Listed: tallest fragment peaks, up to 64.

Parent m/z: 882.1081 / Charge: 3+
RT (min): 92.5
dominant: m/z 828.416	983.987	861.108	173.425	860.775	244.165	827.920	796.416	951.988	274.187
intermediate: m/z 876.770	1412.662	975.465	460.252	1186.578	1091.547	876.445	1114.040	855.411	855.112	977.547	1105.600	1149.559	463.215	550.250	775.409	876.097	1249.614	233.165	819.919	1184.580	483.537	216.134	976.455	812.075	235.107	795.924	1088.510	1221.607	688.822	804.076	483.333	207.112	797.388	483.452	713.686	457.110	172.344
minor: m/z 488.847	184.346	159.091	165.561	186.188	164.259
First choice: FSLDSKPPKM[Oxidation]DNYQEFLKGEVR (prob. 0.90)
Modified residues: oxidation on M10
Chemical formula: C118H182N30O37S
Monoisotopic mass: 2643.3003 Da
Error: +0.8 ppm
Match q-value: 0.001
Marked peaks: 274.187 = y2 +VR, 460.252 = y4 +GE, 977.547 = y8, 1105.600 = y9 +Q, 983.987 = y16(2+), 1091.547 = y18(2+) +SK, 804.076 = y20(3+) +LD, 235.107 = b2 +FS, 463.215 = b4 +LD, 550.250 = b5 +S, 688.822 = b12(2+), 951.988 = y16-CH4SO(2+), 975.465 = y16-NH3(2+), 207.112 = a2, 860.775 = p-CH4SO(3+), 876.097 = p-H2O(3+), 861.108 = p-CH4SO(3+) iso1

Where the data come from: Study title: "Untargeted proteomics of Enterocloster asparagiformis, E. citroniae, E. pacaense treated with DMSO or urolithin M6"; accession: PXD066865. Recorded for this sample: material: cell lysate; treatment: vehicle (DMSO); time: 4 h. The protease here was trypsin. These spectra were measured on Orbitrap Fusion.